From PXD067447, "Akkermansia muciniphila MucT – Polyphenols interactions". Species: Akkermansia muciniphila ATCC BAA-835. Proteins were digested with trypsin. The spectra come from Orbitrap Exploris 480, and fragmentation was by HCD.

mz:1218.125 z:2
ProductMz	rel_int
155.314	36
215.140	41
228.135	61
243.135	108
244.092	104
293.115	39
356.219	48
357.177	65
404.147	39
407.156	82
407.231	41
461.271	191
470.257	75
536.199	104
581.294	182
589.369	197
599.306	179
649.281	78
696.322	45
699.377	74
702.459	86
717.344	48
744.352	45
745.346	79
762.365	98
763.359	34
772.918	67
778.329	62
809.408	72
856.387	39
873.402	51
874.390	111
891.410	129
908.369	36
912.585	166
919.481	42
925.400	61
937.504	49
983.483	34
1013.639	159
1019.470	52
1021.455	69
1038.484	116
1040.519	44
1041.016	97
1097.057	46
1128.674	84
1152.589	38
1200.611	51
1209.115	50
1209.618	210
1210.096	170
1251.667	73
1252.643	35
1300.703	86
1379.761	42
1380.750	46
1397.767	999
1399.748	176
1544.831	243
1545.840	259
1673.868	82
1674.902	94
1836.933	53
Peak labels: 1397.767 [y14] | 1545.840 [y15 13C] | 1544.831 [y15] | 1209.618 [precursor-NH3++] | 589.369 [y6] | 461.271 [y5] | 581.294 [b5-H2O] | 599.306 [b5] | 912.585 [y9] | 1013.639 [y10] | 891.410 [b7] | 1038.484 [b8] | 874.390 [b7-NH3] | 243.135 [b2] | 536.199 [internal NEYE] | 244.092 [internal NE] | 762.365 [b6] | 1041.016 [y19++ 13C] | 1300.703 [y13] | 702.459 [y7] | 1128.674 [y11] | 1673.868 [y16] | 407.156 [internal NEY] | 745.346 [b6-NH3] | 470.257 [b4] | 699.377 [y14++] | 1021.455 [b8-NH3] | 772.918 [y15++] | 357.177 [internal LNE] | 228.135 [internal LN] | 1836.933 [y17] | 873.402 [b7-H2O] | 1209.115 [precursor-H2O++] | 356.219 [b3] | 1097.057 [y20++] | 1380.750 [y14-NH3] | 744.352 [b6-H2O] | 1040.519 [y19++] | 1379.761 [y14-H2O] | 215.140 [a2] | 293.115 [internal EY] | 983.483 [y18++]
Shortlist:
- ELLNEYEFPGDDTPIIKGSAVK [firm]
Mods: none
Chemical formula: C110H171N25O37
Species: Akkermansia muciniphila
Neutral mass: 2434.235 Da
Stretches of unproven order: E1-L2, G10-D11, P14-I15, G18-K22